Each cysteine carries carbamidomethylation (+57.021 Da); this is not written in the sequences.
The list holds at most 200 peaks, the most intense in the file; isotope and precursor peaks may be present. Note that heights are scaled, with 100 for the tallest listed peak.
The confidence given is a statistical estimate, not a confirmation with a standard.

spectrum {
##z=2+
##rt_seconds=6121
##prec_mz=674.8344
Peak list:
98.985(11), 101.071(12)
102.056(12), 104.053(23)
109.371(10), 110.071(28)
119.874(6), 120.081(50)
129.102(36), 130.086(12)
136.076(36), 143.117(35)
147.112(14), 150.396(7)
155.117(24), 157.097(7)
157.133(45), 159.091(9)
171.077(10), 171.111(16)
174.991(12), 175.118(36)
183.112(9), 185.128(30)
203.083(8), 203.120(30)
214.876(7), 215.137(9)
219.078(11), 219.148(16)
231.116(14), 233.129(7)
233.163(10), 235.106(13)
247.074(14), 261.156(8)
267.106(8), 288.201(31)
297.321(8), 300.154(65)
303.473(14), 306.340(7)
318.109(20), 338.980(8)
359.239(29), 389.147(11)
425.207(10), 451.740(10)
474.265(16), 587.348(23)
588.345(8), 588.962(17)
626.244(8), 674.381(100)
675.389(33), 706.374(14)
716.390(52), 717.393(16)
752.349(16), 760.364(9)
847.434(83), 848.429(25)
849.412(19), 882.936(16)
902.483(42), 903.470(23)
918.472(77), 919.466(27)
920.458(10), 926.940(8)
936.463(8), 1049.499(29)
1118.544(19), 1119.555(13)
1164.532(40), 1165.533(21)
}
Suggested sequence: LADMAMEIDLAR
Estimated probability: 99%
Modifications: none | Elemental formula: C56H97N15O19S2 | Calculated mass: 1347.6527 Da | Mass error: +1.2 ppm | Backbone bonds with an ion: 9 of 11 | Protein match: Acyl-CoA dehydrogenase, short-chain specific (BATR1942_07185, A0ABM5LX68) | Residues: 286-297 | Taxon: Bacillus atrophaeus | Stretches of unproven order: L1-A2, L10-A11
Identified fragments:
m/z 102.056: immonium E
m/z 104.053: immonium M
m/z 157.133: a2
m/z 175.118: y1
m/z 185.128: b2
m/z 300.154: b3
m/z 318.109: internal ADM
m/z 359.239: y3
m/z 389.147: internal ADMA
m/z 474.265: y4
m/z 587.348: y5
m/z 588.345: y5 M+1
m/z 716.390: y6
m/z 717.393: y6 M+1
m/z 847.434: y7
m/z 848.429: y7 M+1
m/z 918.472: y8
m/z 1049.499: y9
m/z 1164.532: y10
m/z 1165.533: y10 M+1

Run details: The sample was taken from Bacillus atrophaeus ATCC 9372. Experimental condition: strain: ATCC 9372; material: spores; extract: SDS-PAGE single band, trypsin digest. Cleavage enzyme: trypsin. The peptides were measured on Q Exactive HF.